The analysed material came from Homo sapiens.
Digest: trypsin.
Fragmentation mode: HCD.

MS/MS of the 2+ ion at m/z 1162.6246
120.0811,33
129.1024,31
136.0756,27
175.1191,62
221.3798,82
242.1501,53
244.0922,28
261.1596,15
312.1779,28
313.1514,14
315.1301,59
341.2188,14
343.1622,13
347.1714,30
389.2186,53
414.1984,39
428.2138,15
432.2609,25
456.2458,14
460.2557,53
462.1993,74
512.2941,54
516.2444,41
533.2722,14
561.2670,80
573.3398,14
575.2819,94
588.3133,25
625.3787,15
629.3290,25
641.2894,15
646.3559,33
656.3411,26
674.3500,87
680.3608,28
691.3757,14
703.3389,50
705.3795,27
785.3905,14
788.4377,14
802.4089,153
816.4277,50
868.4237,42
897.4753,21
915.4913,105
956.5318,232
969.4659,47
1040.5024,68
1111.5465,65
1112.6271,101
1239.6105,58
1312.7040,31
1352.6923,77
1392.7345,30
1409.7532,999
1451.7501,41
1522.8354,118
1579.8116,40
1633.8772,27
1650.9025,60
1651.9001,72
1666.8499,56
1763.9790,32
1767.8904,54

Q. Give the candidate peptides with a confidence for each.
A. VDGAAFLQIPAEGVPAYISLHR
Confidence: 99%
Could also be: n/a

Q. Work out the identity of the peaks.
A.
F immonium: 120.0811
Y immonium: 136.0756
y1: 175.1191
internal LQ: 242.1501
internal DGA: 244.0922
internal FL: 261.1596
y2: 312.1779
internal DGAA: 315.1301
b4: 343.1622
internal GAAF: 347.1714
internal FLQ: 389.2186
b5: 414.1984
internal AFLQ: 460.2557
y4: 512.2941
a6: 533.2722
b6: 561.2670
y5: 625.3787
a7: 646.3559
b7-H2O: 656.3411
b7: 674.3500
y13²⁺: 705.3795
b8-NH3: 785.3905
y6: 788.4377
b8: 802.4089
b9-H2O: 897.4753
b9: 915.4913
y8: 956.5318
y10: 1112.6271
y12: 1312.7040
y13-NH3: 1392.7345
y13: 1409.7532
y14: 1522.8354
y15-NH3: 1633.8772
y15: 1650.9025
y15 13C: 1651.9001
y16: 1763.9790
Probably co-isolated: SSSGPAATSGAVLQAATGMYEQLK (2+, m/z 1163.08): y5 680.3608, y7 868.4237, y8 969.4659, y9 1040.5024, y10 1111.5465, y11 1239.6105, y12 1352.6923, y13 1451.7501, y15 1579.8116, y16 1666.8499, y17 1767.8904